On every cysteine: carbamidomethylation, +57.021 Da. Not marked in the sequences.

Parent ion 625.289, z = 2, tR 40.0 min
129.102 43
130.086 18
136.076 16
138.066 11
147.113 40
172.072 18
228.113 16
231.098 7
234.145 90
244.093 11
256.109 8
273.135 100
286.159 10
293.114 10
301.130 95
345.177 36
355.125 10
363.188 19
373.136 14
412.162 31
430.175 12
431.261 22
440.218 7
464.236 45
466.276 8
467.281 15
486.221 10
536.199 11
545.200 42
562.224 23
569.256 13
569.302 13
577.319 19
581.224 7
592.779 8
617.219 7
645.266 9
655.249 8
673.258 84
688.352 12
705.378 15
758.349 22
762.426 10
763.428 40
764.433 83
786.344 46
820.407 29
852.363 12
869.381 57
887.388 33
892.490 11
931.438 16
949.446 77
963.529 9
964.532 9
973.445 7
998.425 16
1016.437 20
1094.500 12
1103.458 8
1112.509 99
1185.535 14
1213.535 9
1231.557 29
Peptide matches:
1. HYEDQLTESK 99%
PTMs: none
Chemical formula: C53H80N14O21
Monoisotopic mass: 1248.5622 Da
Share of listed intensity explained: 75%
Cleavages seen: 9 of 9
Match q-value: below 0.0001
Protein: Cytosol aminopeptidase domain-containing protein (g.27273, A0A1B6GLC1)
Residues: 78-87
Observed mass: 1248.563 Da
Order not shown by the fragments: none
Annotation: 147.113 is y1 +K | 234.145 is y2 +S | 363.188 is y3 +E | 464.236 is y4 +T | 577.319 is y5 +L | 705.378 is y6 +Q | 820.407 is y7 +D | 949.446 is y8 +E | 1112.509 is y9 +Y | 301.130 is b2 +HY | 430.175 is b3 +E | 545.200 is b4 +D | 673.258 is b5 +Q | 786.344 is b6 +L | 887.388 is b7 +T | 1016.437 is b8 +E | 1103.458 is b9 +S | 129.102 is y1-H2O | 130.086 is y1-NH3 | 345.177 is y3-H2O | 688.352 is y6-NH3 | 931.438 is y8-H2O | 1094.500 is y9-H2O | 412.162 is b3-H2O | 655.249 is b5-H2O | 869.381 is b7-H2O | 998.425 is b8-H2O | 273.135 is a2 | 645.266 is a5 | 758.349 is a6 | 231.098 is internal-TE | 244.093 is internal-DQ | 293.114 is internal-YE | 355.125 is internal-EDQ-H2O | 373.136 is internal-EDQ | 486.221 is internal-EDQL | 536.199 is internal-YEDQ | 136.076 is immonium Y

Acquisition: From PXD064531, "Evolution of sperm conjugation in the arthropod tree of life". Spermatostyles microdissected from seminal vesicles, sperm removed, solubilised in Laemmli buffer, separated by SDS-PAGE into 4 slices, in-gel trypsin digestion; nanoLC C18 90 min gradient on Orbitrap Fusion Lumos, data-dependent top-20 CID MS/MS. Conditions of this sample: organism: Cuerna striata; material: spermatostyles (pooled from several males); extract: SDS-PAGE gel slice, in-gel tryptic digest; fraction: gel slice 2. Proteolytic enzyme: trypsin. Measurements were performed with Orbitrap Fusion Lumos as the instrument.